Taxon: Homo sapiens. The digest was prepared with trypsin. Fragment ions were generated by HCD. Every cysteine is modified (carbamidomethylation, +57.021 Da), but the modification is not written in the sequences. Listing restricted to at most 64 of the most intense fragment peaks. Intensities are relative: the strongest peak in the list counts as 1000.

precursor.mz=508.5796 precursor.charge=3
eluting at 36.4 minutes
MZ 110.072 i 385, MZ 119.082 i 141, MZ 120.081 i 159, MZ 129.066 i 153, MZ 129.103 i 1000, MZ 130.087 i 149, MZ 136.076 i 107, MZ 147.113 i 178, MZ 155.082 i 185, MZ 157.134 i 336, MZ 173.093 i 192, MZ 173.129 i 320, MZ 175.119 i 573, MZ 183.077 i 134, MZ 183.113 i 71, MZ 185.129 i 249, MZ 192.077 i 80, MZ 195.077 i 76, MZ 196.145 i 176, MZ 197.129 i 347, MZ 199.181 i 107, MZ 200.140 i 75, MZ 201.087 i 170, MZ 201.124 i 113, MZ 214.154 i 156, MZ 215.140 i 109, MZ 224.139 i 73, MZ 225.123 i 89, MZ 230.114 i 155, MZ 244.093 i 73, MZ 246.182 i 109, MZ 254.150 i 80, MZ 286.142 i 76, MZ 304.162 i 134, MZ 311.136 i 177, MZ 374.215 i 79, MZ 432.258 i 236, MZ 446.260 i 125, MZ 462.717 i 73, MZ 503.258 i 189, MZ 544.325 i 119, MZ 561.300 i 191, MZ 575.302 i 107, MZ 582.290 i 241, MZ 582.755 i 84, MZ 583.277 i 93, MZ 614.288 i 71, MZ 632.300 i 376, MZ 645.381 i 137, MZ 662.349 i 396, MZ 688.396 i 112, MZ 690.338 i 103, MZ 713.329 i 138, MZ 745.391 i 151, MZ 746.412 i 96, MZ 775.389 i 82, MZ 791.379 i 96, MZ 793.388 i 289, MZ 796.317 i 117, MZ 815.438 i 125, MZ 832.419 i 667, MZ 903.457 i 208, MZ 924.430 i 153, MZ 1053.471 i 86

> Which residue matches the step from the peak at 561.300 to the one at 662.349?
Delta = 101.049; match: threonine (T) (residue mass 101.048).

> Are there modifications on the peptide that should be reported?
No, nothing to report.

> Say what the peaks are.
y1 (175.119) | a2 (214.154) | b2-H2O (224.139) | b2-NH3 (225.123) | y2 (304.162) | y3 (432.258) | y7^2 (462.717) | y4 (561.300) | b5-H2O (582.290) | y9-NH3^2 (582.755) | b5-NH3 (583.277) | y5 (662.349) | b6-H2O (713.329) | y6 (793.388) | y7 (924.430) | y8 (1053.471)

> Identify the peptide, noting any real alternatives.
QLTQEMMTEKER
Certainty: secure

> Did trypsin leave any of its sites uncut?
No cut occurred after K10, so the count is 1.

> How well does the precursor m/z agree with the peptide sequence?
The deviation from the calculated m/z of 508.5779 is +3.3 ppm.

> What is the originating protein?
Kinectin (KTN1, Q86UP2), residues 357 to 368.